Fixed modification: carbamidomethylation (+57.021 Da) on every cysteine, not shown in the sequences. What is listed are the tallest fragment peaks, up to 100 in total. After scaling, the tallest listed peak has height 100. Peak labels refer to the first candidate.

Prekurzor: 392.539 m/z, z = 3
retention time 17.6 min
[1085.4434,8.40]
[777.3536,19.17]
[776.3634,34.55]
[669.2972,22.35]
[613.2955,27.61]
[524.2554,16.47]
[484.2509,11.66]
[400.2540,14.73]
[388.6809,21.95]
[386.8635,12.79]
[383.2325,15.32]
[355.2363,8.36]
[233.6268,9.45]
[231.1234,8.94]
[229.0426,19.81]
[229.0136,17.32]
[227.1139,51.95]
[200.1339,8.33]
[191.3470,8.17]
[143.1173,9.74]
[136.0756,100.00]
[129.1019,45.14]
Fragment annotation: y2 +HA (227.11), y4 +EK (484.25), y5 +E (613.30), y6 +Y (776.36), y6++ (388.68), y9++ +TGI (524.26), b4 (400.25), y4-H2O++ (233.63), b4-NH3 (383.23), precursor-NH3+++ (386.86), immonium Y (136.08)
Possible sequences:
1. KTGIYEEKHA [almost certain]
Mods: none | Calculated monoisotopic mass: 1174.5982 Da | Share of listed intensity explained: 64% | Bond coverage: 5 of 9 | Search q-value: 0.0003 | Protein match: Calnexin (CANX, P27824) | Location: 210-219 | Protein's organism: Homo sapiens | Measured neutral mass: 1174.595 Da | Residues the ladder does not order: T2-I4, E7-K8, H9-A10

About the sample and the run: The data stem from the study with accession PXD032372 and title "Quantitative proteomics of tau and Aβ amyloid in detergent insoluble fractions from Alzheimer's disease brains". The sample was sourced from Homo sapiens. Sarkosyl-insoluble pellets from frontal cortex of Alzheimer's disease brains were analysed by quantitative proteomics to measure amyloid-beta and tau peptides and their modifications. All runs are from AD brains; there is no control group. Digestion of the proteins employed Lys-N. MS/MS on Orbitrap Eclipse, fragmentation by HCD.